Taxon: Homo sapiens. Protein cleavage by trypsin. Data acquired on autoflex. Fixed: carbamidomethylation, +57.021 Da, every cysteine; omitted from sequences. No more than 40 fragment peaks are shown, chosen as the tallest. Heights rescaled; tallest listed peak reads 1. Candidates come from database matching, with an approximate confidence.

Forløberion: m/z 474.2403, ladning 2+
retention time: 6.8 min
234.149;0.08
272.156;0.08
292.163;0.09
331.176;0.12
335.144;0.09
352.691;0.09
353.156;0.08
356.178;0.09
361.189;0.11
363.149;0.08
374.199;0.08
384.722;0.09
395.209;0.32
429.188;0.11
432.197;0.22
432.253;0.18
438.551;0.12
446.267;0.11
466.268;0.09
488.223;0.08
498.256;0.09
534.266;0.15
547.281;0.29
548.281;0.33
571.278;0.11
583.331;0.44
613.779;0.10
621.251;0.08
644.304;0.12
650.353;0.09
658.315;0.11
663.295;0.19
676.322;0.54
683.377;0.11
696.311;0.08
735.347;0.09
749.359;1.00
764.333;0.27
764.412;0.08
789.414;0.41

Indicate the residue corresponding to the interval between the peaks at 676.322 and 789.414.
The match is leucine or isoleucine (L/I): gap 113.092, residue mass 113.084.

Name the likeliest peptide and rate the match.
SALEDKER
ID confidence: fairly confident

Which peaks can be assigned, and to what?
ion	m/z
b3	272.156
y6^2	395.209
y3	432.253
y4	547.281
y5-18	658.315
y5	676.322
y6	789.414

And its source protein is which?
Methionine aminopeptidase 2 (METAP2, P50579), residues 74 to 81.

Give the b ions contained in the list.
b3.

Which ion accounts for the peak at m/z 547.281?
m/z 547.281 is due to y4, that is, the last 4 residues (DKER), charge 1+.